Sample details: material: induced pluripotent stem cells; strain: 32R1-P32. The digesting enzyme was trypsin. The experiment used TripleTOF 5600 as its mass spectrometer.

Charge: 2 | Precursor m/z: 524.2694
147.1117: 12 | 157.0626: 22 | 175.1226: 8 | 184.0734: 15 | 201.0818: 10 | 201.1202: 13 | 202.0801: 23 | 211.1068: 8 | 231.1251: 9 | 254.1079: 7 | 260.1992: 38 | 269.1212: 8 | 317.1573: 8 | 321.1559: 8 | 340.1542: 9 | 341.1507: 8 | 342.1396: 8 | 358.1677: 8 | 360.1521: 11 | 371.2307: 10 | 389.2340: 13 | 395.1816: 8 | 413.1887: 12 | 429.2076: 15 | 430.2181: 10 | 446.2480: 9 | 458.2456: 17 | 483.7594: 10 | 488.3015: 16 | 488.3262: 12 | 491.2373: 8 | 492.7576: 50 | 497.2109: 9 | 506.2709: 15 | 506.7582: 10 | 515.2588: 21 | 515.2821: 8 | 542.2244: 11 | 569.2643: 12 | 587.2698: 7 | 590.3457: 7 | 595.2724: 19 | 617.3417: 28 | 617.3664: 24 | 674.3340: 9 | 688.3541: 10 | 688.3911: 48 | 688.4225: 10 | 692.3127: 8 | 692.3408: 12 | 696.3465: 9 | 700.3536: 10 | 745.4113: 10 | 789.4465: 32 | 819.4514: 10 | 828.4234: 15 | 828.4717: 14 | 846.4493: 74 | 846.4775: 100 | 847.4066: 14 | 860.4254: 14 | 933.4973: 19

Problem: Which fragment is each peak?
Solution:
147.1117  y(1)
184.0734  b(2)-18
202.0801  b(2)
260.1992  y(2)
371.2307  y(3)-18
389.2340  y(3)
429.2076  b(4)
458.2456  y(8)-18^2
515.2588  prec-18^2
828.4234  y(7)-18
846.4493  y(7)
933.4973  y(8)

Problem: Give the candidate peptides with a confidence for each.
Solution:
1. NSVQTEEIK	0.98

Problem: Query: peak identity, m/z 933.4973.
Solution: The peak at m/z 933.4973 comes from y(8), that is, the last 8 residues (SVQTEEIK), charge 1+.